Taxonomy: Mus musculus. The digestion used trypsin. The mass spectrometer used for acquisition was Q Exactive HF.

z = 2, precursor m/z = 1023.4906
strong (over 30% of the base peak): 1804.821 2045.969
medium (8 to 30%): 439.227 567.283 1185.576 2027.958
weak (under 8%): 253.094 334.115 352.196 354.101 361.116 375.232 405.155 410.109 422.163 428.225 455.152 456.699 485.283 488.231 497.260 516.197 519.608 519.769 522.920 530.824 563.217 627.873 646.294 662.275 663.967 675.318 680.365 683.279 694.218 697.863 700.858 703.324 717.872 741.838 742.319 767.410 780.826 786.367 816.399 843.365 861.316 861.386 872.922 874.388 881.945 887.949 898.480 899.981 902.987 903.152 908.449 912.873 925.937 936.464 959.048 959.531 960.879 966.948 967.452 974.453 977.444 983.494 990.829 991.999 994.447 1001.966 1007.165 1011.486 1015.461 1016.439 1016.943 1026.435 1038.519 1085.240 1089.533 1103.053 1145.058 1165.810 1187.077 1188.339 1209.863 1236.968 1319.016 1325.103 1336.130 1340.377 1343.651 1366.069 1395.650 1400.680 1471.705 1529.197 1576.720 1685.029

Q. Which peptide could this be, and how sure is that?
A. LQWM[Oxidation]AGGTFTGEALQYTR
Assignment confidence: firm

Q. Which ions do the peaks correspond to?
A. internal WM[Oxidation]A 405.16, b3 428.23, y3 439.23, y9^2+ 519.77, y4 567.28, b5 646.29, y5 680.37, b6 703.32, b7-H2O 742.32, b8-H2O 843.37, b8 861.39, y17^2+ 966.95, y17^2+ M+1 967.45, y9 1038.52, y10 1185.58, y12 1343.65, y13 1400.68, y14 1471.71, y16 1804.82, precursor 2045.97

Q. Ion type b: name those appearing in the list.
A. b3, b5, b6 and b8.

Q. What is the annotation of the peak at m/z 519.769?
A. The signal at m/z 519.769 is annotated y9^2+: the last 9 residues (TGEALQYTR), charge 2+.

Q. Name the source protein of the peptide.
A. Collagen alpha-1(VI) chain (Col6a1, Q04857), residues 693 to 710.